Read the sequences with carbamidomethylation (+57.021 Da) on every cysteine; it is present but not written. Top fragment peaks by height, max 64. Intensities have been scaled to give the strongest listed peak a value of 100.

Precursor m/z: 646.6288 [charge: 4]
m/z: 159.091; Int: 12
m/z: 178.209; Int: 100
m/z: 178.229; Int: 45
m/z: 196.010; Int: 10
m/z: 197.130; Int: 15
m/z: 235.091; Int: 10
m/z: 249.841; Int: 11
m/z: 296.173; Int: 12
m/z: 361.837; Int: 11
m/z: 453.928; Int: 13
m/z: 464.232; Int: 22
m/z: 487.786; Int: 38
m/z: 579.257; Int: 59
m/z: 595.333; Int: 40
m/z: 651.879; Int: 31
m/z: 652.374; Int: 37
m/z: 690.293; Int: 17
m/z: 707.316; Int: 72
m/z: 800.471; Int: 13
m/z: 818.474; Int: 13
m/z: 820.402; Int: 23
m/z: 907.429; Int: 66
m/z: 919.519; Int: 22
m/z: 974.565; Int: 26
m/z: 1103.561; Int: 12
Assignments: 974.565 (y7); 487.786 (y7 2+); 595.333 (b11 2+); 651.879 (b12 2+ +I)
Best hit: GKLEEAHPTLIIPPLPEKFIVK[GG] - tentative; or GKLEEAHPTLIIPPLPEK[GG]FIVK - doubtful
The fragments leave the site open.
Neutral mass: 2582.486 Da

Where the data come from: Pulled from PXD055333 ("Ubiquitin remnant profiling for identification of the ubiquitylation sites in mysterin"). The sample material stems from Homo sapiens. Digest: trypsin. Instrument: Orbitrap Fusion Lumos, HCD.